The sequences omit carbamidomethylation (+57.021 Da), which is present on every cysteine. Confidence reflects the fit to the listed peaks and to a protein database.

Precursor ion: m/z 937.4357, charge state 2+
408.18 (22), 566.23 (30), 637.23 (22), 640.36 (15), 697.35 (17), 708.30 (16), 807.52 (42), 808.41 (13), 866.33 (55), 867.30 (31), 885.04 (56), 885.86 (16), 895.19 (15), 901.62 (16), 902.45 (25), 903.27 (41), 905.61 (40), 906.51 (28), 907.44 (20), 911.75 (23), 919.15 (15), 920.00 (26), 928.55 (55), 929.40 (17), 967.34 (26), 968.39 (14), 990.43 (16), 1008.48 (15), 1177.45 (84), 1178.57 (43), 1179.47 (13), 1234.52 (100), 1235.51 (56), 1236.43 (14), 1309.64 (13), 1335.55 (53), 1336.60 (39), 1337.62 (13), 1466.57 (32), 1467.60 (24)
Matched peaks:
mz,ion
408.18,b3
566.23,y5
637.23,y6
640.36,b5
697.35,b6
708.30,y7
807.52,y16^2
866.33,y9
867.30,y9 iso1
907.44,b8
928.55,precursor-H2O^2
967.34,y10
968.39,y10 iso1
990.43,b9-H2O
1008.48,b9
1177.45,y12
1178.57,y12 iso1
1234.52,y13
1235.51,y13 iso1
1335.55,y14
1336.60,y14 iso1
1466.57,y15
1467.60,y15 iso1
Proposed peptide: M[+15.9949]IFMTGPLTGTAASCSGR
P(correct): 99%
Lower-ranked matches: none
Mods: oxidation on M1 | Monoisotopic mass: 1872.8532 Da | Precursor error: +1.9 ppm | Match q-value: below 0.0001 | Precursor neutral mass: 1872.857 Da

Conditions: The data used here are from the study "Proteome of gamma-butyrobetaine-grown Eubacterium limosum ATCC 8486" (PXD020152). Sample organism: Eubacterium limosum. Sample details: strain: ATCC 8486; genome: CP019962.1; material: cells; treatment: gamma-butyrobetaine as growth substrate; dose: 50 mM; medium: defined anaerobic low salt medium. Protein cleavage by trypsin. Spectra were acquired on Orbitrap Fusion. Fragment m/z values are accurate only to about 0.5.